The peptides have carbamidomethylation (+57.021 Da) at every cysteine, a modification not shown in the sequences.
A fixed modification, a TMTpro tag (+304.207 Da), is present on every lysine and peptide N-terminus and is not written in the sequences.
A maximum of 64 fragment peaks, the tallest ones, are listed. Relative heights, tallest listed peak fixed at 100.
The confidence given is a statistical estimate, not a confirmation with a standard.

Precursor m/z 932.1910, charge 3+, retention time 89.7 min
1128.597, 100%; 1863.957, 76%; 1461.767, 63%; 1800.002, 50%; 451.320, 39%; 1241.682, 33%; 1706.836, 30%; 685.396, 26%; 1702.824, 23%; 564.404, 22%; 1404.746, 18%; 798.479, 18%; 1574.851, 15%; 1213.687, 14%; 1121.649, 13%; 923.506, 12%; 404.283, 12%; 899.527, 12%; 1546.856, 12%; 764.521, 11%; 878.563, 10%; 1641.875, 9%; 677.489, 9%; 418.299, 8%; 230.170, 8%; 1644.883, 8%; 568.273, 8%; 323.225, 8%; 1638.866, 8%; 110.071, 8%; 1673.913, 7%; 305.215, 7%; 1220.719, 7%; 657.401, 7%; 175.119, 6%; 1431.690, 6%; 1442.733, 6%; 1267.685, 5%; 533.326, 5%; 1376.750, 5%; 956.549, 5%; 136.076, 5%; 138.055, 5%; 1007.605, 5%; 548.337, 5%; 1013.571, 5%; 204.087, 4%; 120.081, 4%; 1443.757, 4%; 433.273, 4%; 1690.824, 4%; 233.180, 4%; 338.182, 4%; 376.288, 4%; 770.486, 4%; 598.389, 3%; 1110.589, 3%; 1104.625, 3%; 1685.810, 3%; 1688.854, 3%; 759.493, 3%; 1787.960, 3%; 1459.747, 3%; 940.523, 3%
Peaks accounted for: 451.32 [y1 +K] | 564.40 [y2 +I] | 677.49 [y3 +L] | 764.52 [y4 +S] | 878.56 [y5 +N] | 1007.61 [y6 +E] | 1121.65 [y7 +N] | 1220.72 [y8 +V] | 404.28 [b1 +V] | 548.34 [b3 +GS] | 685.40 [b4 +H] | 798.48 [b5 +I] | 899.53 [b6 +T] | 956.55 [b7 +G] | 1013.57 [b8 +G] | 1128.60 [b9 +D] | 1241.68 [b10 +I] | 1404.75 [b11 +Y] | 1461.77 [b12 +G] | 1574.85 [b13 +I] | 1673.91 [b14 +V] | 1787.96 [b15 +N] | 1104.63 [y7-NH3] | 1110.59 [b9-H2O] | 1443.76 [b12-H2O] | 376.29 [a1] | 657.40 [a4] | 770.49 [a5] | 1213.69 [a10] | 1376.75 [a11] | 1546.86 [a13] | 338.18 [int(SHI)] | 110.07 [H immonium] | 136.08 [Y immonium] | 305.22 [intact tag]
Suggested sequence: VGSHITGGDIYGIVNENSLIK (99%)
Modified residues: only the fixed ones | Share of listed intensity explained: 61% | Protein: V-type proton ATPase catalytic subunit A (Atp6v1a, A0A1W2Q641) | Protein positions: 189-209 | Species: Rattus norvegicus | Observed mass: 2793.551 Da | Order not fixed by the main ion series: G2-S3

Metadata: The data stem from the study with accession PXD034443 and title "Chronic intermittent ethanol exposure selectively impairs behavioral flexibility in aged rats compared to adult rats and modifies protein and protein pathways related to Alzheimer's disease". Sampled organism(s): Rattus norvegicus. Sample details: material: hippocampus; time: young adult (8 weeks old at start); tmt mix: ethanol gavage and water gavage rats; fraction: 7. Protease for the digest: trypsin. MS used: Q Exactive HF.